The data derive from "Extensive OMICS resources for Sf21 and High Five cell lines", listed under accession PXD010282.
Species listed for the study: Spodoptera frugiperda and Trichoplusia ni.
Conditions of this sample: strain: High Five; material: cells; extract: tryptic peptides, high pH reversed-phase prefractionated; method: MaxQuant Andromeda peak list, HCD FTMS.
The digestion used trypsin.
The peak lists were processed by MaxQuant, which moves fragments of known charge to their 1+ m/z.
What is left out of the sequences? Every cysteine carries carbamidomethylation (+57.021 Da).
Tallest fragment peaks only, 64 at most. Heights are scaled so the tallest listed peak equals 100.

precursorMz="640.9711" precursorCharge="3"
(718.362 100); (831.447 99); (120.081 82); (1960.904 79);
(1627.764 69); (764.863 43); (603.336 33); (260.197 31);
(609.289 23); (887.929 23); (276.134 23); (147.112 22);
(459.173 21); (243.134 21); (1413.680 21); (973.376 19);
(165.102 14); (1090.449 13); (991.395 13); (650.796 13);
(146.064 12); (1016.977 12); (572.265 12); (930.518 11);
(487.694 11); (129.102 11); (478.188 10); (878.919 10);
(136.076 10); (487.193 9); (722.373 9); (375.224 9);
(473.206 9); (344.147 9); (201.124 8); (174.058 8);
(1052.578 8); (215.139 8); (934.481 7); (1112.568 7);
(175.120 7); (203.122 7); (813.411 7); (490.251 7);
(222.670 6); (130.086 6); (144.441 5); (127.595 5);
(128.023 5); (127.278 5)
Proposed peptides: {"FQQM(+15.99)HDSTVIDLDDLK": "99%"}
PTMs: oxidation on M4
Chemical formula: C82H129N21O30S
Calculated mass: 1919.8935 Da
Bonds covered: 9 of 15
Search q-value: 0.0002
Protein match: TBC1 domain family member 22B (LOC113503103, A0A7E5WIW3)
Explained peaks:
  147.112 y1+
  260.197 y2+
  375.224 y3+
  490.251 y4+
  603.336 y5+
  718.362 y6+
  831.447 y7+
  930.518 y8+
  276.134 b2+
  991.395 b8+
  129.102 y1-H2O+
  130.086 y1-NH3+
  1627.764 y14-H2O+
  973.376 b8-H2O+
  487.193 b8-H2O++
  201.124 internal TV
  344.147 internal DLD
  459.173 internal DLDD
  120.081 immonium F
  487.694 b8-H2O++ iso1